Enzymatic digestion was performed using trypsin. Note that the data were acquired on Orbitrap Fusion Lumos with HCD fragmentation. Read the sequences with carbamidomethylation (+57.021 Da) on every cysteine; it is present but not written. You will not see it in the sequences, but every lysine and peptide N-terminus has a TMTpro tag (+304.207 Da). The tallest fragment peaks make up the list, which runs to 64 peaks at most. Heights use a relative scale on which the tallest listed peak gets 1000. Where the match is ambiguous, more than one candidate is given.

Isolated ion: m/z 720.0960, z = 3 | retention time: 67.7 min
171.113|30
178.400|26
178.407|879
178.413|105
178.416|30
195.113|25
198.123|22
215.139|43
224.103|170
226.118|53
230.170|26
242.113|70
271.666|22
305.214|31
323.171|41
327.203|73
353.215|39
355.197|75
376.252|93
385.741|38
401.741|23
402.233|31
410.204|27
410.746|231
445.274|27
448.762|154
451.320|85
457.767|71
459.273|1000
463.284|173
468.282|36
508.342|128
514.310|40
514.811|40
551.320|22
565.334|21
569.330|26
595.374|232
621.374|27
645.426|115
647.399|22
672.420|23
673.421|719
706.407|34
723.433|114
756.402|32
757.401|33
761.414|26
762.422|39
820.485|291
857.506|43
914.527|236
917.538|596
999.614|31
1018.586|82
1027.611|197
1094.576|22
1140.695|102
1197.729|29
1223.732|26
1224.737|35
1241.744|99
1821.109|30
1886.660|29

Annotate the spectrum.
171.113 [GL internal], 195.113 [PP internal], 198.123 [PQ-CO internal], 215.139 [LT internal], 224.103 [PSG-H2O internal], 226.118 [PQ internal], 242.113 [PSG internal], 305.214 [whole tag], 323.171 [PPQ internal], 353.215 [y4-H2O++], 355.197 [LPSG internal], 376.252 [b1], 401.741 [y5-H2O++], 402.233 [y5-NH3++], 410.204 [PPQS internal], 410.746 [y5++], 445.274 [b2-H2O], 451.320 [y1], 459.273 [y6++], 463.284 [b2], 468.282 [PSGLL internal], 508.342 [y2], 565.334 [PLPSGL internal], 569.330 [PSGLLT internal], 595.374 [y3], 645.426 [a4], 673.421 [b4], 706.407 [y4-NH3], 723.433 [y4], 820.485 [y5], 857.506 [b6], 914.527 [b7], 917.538 [y6], 999.614 [a8], 1018.586 [y7], 1027.611 [b8], 1140.695 [b9], 1223.732 [b10-H2O], 1224.737 [b10-H2O isotope], 1241.744 [b10]

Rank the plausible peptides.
{"ASPLPSGLLTPPQSGK": "very strong"}

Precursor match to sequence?
Calculated m/z 720.0958 implies an error of +0.3 ppm.

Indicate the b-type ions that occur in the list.
b1, b2, b4, b6, b7, b8, b9 and b10.

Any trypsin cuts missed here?
Missed cleavages: none.